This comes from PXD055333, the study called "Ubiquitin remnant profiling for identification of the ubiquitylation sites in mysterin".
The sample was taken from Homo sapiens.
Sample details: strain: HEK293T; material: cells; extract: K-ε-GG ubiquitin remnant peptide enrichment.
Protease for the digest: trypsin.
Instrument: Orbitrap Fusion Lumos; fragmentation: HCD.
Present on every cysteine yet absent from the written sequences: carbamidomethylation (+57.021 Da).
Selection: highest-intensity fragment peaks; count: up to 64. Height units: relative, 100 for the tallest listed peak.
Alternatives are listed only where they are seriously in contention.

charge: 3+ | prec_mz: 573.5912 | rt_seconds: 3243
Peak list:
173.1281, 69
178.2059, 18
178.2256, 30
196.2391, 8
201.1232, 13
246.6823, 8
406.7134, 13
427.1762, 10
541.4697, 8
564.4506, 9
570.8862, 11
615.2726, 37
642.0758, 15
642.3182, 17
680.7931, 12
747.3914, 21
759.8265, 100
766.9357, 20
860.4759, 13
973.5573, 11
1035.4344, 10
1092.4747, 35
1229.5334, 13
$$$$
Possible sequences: {"TVSAMHGDMDQK(+114.04)ER": 0.90}
Formula: C67H111N23O26S2
Matched intensity: 58%
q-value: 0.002
Source protein: Eukaryotic initiation factor 4A-I (EIF4A1, P60842)
Peptide ends: one end was not made by the enzyme
Residues the ladder does not order: T1-V2, S3-A4, G7-R14
Labelled peaks: a2 173.13, b2 201.12, int. SAMH 427.18, y9^2+ 615.27, y10^2+ 680.79, y12^2+ 759.83, y8 1092.47, y9 1229.53